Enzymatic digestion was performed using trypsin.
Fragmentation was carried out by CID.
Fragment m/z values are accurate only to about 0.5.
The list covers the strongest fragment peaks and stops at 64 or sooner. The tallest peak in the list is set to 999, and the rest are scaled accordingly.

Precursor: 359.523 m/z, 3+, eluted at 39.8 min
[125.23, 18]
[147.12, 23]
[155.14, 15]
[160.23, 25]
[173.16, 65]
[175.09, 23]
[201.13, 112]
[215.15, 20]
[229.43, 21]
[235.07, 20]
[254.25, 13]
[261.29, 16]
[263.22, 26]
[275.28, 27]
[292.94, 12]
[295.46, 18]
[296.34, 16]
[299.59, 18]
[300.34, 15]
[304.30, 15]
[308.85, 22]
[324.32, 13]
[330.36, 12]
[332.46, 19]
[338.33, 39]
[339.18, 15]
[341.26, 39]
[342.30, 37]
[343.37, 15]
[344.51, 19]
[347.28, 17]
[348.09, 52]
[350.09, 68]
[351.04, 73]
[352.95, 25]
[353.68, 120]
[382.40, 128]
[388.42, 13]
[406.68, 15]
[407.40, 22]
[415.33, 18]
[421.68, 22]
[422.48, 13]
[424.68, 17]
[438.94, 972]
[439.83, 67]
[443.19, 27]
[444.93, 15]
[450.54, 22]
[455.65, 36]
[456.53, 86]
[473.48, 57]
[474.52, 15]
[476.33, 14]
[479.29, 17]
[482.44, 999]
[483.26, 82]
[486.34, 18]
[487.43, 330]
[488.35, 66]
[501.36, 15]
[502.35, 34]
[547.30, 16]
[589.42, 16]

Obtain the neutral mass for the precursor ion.
Subtract 1.00728 from the m/z and multiply the result by 3: 1075.547 Da.

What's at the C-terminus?
Lysine, K.

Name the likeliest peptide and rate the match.
LSLFHQGM(ox)K (confidence 99%)

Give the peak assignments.
| m/z | ion |
|---|---|
| 482.44 | y8^2+ |
| 438.94 | y7^2+ |
| 382.40 | y6^2+ |
| 353.68 | prec-18^3+ |
| 201.13 | b2 |
| 456.53 | b8-18^2+ |
| 351.04 | y3 |
| 173.16 | a2 |
| 147.12 | y1 |
| 308.85 | y5^2+ |

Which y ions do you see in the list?
y1, y3, y5, y6, y7 and y8.

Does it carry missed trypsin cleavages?
Zero missed sites.

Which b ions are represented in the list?
b2.

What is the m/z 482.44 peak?
It is y8^2+ at m/z 482.44: the last 8 residues (SLFHQGMK), charge 2+.